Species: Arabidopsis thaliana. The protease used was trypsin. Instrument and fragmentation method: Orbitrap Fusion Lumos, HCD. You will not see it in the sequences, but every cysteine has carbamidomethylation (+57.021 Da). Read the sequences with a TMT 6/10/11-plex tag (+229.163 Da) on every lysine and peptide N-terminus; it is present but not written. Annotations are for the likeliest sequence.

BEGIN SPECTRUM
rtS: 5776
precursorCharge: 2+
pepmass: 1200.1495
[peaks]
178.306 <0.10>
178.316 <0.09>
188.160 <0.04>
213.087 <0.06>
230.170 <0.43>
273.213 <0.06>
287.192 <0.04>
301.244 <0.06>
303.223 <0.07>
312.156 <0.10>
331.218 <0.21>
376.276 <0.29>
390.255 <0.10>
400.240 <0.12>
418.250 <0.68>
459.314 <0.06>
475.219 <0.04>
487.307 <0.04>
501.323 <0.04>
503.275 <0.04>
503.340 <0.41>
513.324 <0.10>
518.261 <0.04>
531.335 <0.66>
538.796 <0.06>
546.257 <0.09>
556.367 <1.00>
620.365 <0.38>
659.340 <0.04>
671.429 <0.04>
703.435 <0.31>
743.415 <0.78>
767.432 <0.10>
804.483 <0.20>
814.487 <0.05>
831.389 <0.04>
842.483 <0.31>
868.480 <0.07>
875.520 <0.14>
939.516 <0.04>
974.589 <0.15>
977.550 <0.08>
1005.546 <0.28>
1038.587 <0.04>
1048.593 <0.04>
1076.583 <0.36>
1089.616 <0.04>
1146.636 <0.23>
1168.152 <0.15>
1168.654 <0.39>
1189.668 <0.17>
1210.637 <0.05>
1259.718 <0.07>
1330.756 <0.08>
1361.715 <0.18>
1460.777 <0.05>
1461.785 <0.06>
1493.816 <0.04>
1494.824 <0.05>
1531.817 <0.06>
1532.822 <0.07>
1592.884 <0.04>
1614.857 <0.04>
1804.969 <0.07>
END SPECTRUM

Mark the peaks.
| m/z | ion |
|---|---|
| 376.28 | y1 +K |
| 620.37 | y3 +PM[Oxidation] |
| 767.43 | y4 +F |
| 868.48 | y5 +T |
| 939.52 | y6 +A |
| 1038.59 | y7 +V |
| 1210.64 | y9 +GD |
| 331.22 | b1 +T |
| 418.25 | b2 +S |
| 531.34 | b3 +L |
| 743.42 | b5 +PD |
| 842.48 | b6 +V |
| 1005.55 | b7 +Y |
| 1076.58 | b8 +A |
| 1189.67 | b9 +I |
| 1361.72 | b11 +GD |
| 1460.78 | b12 +V |
| 1531.82 | b13 +A |
| 459.31 | y2-CH4SO |
| 556.37 | y3-CH4SO |
| 703.44 | y4-CH4SO |
| 804.48 | y5-CH4SO |
| 875.52 | y6-CH4SO |
| 974.59 | y7-CH4SO |
| 1089.62 | y8-CH4SO |
| 1146.64 | y9-CH4SO |
| 1259.72 | y10-CH4SO |
| 1330.76 | y11-CH4SO |
| 1493.82 | y12-CH4SO |
| 1592.88 | y13-CH4SO |
| 1804.97 | y15-CH4SO |
| 400.24 | b2-H2O |
| 513.32 | b3-H2O |
| 1614.86 | b14-H2O |
| 303.22 | a1 |
| 390.26 | a2 |
| 503.34 | a3 |
| 814.49 | a6 |
| 977.55 | a7 |
| 1048.59 | a8 |
| 1168.15 | precursor-CH4SO²⁺ |
| 213.09 | internal-PD |
| 312.16 | internal-PDV |
| 475.22 | internal-PDVY |
| 546.26 | internal-PDVYA |
| 659.34 | internal-PDVYAI |
| 230.17 | cleaved tag |
| 1168.65 | precursor-CH4SO²⁺ M+1 |
| 1461.79 | b12 M+1 |
| 1494.82 | y12-CH4SO M+1 |
| 1532.82 | b13 M+1 |

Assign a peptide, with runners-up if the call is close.
1. TSLPDVYAIGDVATFPM[Oxidation]K | 0.99